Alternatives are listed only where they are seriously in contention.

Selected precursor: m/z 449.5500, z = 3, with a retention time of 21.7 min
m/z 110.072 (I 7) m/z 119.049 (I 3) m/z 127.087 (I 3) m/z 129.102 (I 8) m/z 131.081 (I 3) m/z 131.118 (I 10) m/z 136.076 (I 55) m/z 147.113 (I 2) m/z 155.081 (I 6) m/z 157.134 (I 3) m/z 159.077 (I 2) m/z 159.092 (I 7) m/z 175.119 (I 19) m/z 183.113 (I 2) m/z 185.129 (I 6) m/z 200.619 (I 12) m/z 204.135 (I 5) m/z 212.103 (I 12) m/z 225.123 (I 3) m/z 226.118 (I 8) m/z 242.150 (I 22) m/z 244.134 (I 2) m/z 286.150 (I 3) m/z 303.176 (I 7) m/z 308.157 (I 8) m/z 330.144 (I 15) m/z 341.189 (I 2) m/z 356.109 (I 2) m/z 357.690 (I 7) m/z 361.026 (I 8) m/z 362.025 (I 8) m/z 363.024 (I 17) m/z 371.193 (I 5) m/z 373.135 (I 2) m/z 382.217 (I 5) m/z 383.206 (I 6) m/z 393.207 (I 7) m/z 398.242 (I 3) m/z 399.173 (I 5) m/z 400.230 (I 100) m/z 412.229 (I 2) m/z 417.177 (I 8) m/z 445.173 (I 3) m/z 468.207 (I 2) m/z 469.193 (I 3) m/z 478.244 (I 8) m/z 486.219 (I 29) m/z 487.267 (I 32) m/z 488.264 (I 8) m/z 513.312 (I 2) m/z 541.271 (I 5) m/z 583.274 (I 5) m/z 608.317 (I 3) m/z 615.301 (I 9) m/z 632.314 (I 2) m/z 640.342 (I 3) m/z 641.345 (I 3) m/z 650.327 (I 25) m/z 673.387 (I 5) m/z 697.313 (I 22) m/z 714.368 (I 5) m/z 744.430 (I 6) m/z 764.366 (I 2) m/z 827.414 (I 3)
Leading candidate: LQEDPNYSPQR
Confidence: 0.99
Chemical formula: C57H87N17O21
Theoretical neutral mass: 1345.6262 Da
Error: +1.4 ppm
Backbone bonds with an ion: 9 of 10
From protein: Large proline-rich protein BAG6 (BAG6, P46379)
Protein's organism: Homo sapiens
Order not shown by the fragments: L1-Q2
Marked peaks:
Y immonium: 136.08
y1: 175.12
y3(2+): 200.62
int. PN: 212.10
b2-17: 225.12
int. PQ: 226.12
b2: 242.15
y4(2+): 244.13
y2-17: 286.15
y2: 303.18
b3: 371.19
int. QED: 373.14
y3-18: 382.22
y3-17: 383.21
y3: 400.23
b4-18: 468.21
b4-17: 469.19
b4: 486.22
y4: 487.27
b5: 583.27
y5-18: 632.31
y5: 650.33
b6: 697.31
y6: 764.37

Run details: Sample origin: Homo sapiens. Digested with trypsin. Precursors were fragmented using HCD.